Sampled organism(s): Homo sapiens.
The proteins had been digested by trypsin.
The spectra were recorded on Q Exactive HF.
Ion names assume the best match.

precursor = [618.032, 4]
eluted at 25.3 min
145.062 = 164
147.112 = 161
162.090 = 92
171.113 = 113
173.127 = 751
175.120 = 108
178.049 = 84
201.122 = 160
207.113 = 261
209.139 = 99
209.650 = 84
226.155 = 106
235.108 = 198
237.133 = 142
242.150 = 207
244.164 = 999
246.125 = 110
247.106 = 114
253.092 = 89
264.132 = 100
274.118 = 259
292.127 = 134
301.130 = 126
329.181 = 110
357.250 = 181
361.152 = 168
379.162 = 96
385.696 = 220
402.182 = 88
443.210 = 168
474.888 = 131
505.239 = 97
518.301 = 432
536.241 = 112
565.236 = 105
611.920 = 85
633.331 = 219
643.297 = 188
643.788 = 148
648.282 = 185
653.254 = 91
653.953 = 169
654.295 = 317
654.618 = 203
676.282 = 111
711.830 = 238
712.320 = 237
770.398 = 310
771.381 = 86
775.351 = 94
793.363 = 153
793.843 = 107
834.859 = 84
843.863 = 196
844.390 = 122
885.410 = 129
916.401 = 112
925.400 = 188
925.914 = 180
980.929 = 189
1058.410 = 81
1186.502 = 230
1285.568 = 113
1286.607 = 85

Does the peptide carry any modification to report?
Yes. The peptide carries the following: deamidation on N14.

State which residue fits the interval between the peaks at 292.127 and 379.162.
Between the peaks lies a gap of 87.035, matching serine (S), for which the residue mass is 87.032.

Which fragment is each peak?
mz,ion
147.112,y1 +K
518.301,y4 +QSR
633.331,y5 +D
770.398,y6 +H
385.696,y6^2
885.410,y7 +D
443.210,y7^2
536.241,y9^2 +AN[+0.9840]
1186.502,y10 +D
1285.568,y11 +V
643.297,y11^2
711.830,y12^2 +H
474.888,y12^3
793.363,y13^2 +Y
843.863,y14^2 +T
925.400,y15^2 +Y
145.062,b2 +GS
292.127,b3 +F
379.162,b4 +S
834.859,y14-H2O^2
916.401,y15-H2O^2
980.929,y16-NH3^2
274.118,b3-H2O
361.152,b4-H2O
264.132,a3
173.127,int SI-CO
201.122,int SI
207.113,int SF-CO
209.139,int HV-CO
235.108,int SF
237.133,int HV
242.150,int IQ
253.092,int DH
301.130,int YH
329.181,int SIQ
565.236,int YTYH

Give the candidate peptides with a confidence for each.
GSFSIQYTYHVDAN[+0.9840]DHDQSRK, 98%

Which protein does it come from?
Semenogelin-1 (SEMG1, P04279), residues 61 to 81.

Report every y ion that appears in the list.
y1, y4, y5, y6, y7, y9, y10, y11, y12, y13, y14 and y15.

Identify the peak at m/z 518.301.
Identity of m/z 518.301: y4 - the last 4 residues (QSRK), charge 1+.